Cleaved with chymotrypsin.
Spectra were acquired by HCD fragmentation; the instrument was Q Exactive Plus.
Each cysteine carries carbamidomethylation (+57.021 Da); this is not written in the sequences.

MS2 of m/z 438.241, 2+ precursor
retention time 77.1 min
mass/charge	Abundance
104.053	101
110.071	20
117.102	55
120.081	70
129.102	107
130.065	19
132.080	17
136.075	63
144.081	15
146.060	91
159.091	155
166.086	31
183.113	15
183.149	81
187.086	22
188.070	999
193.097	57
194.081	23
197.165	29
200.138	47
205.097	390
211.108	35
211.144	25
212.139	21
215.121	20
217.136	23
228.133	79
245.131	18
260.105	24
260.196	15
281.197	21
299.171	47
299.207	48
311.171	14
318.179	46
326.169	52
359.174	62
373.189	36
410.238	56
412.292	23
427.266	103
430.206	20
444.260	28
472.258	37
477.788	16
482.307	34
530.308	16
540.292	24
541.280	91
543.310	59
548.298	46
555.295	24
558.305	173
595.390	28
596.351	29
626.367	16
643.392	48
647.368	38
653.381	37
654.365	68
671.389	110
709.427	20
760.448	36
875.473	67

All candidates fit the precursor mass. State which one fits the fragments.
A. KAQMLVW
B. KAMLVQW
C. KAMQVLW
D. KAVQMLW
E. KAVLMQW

Option D.

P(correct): 98%
Fragment matches:
- y1, 205.097
- y2, 318.179
- b2, 200.138
- b3, 299.207
- b4, 427.266
- b5, 558.305
- b6, 671.389
- y1-18, 187.086
- b2-17, 183.113
- b3-18, 281.197
- b4-17, 410.238
- b5-18, 540.292
- b5-17, 541.280
- b6-18, 653.381
- b6-17, 654.365
- a5, 530.308
- a6, 643.392
- p, 875.473
- AVQ internal, 299.171
- VQM internal, 359.174
- QML internal, 373.189
- VQML internal, 472.258
- immonium M, 104.053
- immonium W, 159.091